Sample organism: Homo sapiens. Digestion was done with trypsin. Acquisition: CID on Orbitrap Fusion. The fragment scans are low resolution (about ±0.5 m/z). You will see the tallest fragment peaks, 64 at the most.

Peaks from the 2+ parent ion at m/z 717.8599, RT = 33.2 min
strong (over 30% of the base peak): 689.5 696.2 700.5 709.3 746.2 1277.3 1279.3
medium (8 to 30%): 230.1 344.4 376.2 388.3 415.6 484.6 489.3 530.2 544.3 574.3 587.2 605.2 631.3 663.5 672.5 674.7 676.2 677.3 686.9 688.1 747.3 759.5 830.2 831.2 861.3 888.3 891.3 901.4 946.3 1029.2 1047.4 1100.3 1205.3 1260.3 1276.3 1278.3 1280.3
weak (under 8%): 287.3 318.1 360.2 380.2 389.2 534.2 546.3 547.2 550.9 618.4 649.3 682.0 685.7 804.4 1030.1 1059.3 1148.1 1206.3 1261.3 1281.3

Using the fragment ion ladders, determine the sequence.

The precursor ion (m/z 717.8599, charge 2+) has a neutral mass of 1433.705 Da.

y series, read from the C-terminus, beginning at water plus a proton (19.018):
y? 534.2: +515.2 = residues left unassigned
y? 605.2: +71.0 = A
y? 676.2: +71.0 = A
y? 861.3: +185.1 = perhaps A + N, or G + Q (order unknown)
y? 1047.4: +186.1 = W
MH+ - last y ion: 387.3 = perhaps A + S, or G + T, after taking off the terminal +229.16 (order unknown)

Series: b; read from: N-terminus; start: a proton (1.007):
b1 287.3: +286.3 = G with the terminal +229.16
b2 388.3: +101.0 = T
b3 574.3: +186.0 = W
b4 688.1: +113.8 = N
b5 759.5: +71.4 = A
b6 830.2: +70.7 = A
b7 901.4: +71.2 = A
b? 1260.3: +358.9 = residues left unassigned
Last b ion to whole peptide (MH+, less water): 156.4 = R

Combined: (+229.16)-GTWNAAA<358.9>R. These steps give only the mass of each gap.

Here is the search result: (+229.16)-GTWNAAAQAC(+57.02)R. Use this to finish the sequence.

- QAC(+57.02): calculated 359.126, observed 358.9
Its calculated mass is 1433.704 Da, and the precursor gives 1433.705.

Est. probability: 99%
Annotated peaks:
b1: 287.3
y2-NH3: 318.1
a2: 360.2
b2: 388.3
y4: 534.2
a3: 546.3
b3: 574.3
y5: 605.2
y6: 676.2
y6 13C: 677.3
b4: 688.1
parent-H2O++: 709.3
b5: 759.5
b6: 830.2
y8: 861.3
b7: 901.4
y9: 1047.4
b10: 1260.3
b10 13C: 1261.3